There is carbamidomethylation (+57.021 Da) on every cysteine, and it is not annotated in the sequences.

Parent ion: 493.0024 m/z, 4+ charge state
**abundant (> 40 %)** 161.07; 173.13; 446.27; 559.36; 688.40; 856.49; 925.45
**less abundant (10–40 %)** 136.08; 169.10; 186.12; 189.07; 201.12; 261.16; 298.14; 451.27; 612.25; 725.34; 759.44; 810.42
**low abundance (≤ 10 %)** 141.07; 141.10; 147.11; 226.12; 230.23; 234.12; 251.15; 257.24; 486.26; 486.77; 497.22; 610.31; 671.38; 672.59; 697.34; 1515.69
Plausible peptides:
1. GMSIIHMDIDPAEIGKNK 99%
Formula: C84H141N23O27S2 | Monoisotopic mass: 1967.9809 Da | Precursor mass error: -0.2 ppm | Intensity explained: 72% | Organism: Nitrososphaera viennensis
Peak assignments: 141.10 is internal PA-CO, 147.11 is y1, 161.07 is a2, 169.10 is internal PA, 173.13 is internal SI-CO, 186.12 is internal GK, 189.07 is b2, 201.12 is internal SI, 251.15 is internal IH, 261.16 is y2, 298.14 is internal PAE, 446.27 is y4, 451.27 is internal SIIH, 486.26 is y9 2+, 486.77 is y9 2+ 13C, 497.22 is internal IHMD, 559.36 is y5, 688.40 is y6, 759.44 is y7, 856.49 is y8

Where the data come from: The sample was obtained from Nitrososphaera viennensis EN76. Recorded for this sample: strain: EN76; material: cells; treatment: copper limitation (TETA chelator); time: 13 days; extract: TRIzol protein extract. Proteins were proteolysed with trypsin. Tandem mass spectra were obtained on Q Exactive Plus. Where isotope peaks gave a fragment's charge, it was converted to its singly charged m/z.